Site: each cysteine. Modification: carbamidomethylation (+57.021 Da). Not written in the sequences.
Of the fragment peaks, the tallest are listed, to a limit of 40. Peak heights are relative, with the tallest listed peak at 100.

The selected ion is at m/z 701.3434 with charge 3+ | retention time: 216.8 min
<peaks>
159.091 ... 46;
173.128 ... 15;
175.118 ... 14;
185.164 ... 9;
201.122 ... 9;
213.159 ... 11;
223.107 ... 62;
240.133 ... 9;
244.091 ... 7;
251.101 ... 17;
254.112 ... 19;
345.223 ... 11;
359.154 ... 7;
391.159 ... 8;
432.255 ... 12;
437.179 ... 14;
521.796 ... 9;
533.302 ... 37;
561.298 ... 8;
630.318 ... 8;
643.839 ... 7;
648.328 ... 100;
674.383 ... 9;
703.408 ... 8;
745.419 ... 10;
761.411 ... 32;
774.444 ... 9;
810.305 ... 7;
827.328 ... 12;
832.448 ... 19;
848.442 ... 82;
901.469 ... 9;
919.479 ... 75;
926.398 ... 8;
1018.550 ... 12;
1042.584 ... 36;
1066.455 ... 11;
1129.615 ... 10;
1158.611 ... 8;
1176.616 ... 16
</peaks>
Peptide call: SYWFNEVGTVASIDTSGIR
Confidence: very high, 99%
Not ruled out: n/a
Cleavages seen: 13 of 18
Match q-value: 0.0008
Specificity: one end was not made by the enzyme
Fragment matches:
159.091: immonium W
173.128: internal-TV-CO
175.118: y1+
201.122: internal-TV
223.107: a2+
244.091: internal-NE
251.101: b2+
345.223: y3+
391.159: internal-FNE
432.255: y4+
437.179: b3+
533.302: y5+
630.318: y6-H2O+
648.328: y6+
761.411: y7+
810.305: b6-NH3+
827.328: b6+
848.442: y8+
901.469: y9-H2O+
919.479: y9+
926.398: b7+
1018.550: y10+
1066.455: b9-H2O+
1158.611: y12-H2O+
1176.616: y12+

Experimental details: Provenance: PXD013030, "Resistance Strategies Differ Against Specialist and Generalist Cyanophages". Experimental condition: organism: Synechococcus; treatment: cyanophage infection. enzyme=trypsin. The spectra come from Q Exactive, and fragmentation was by HCD.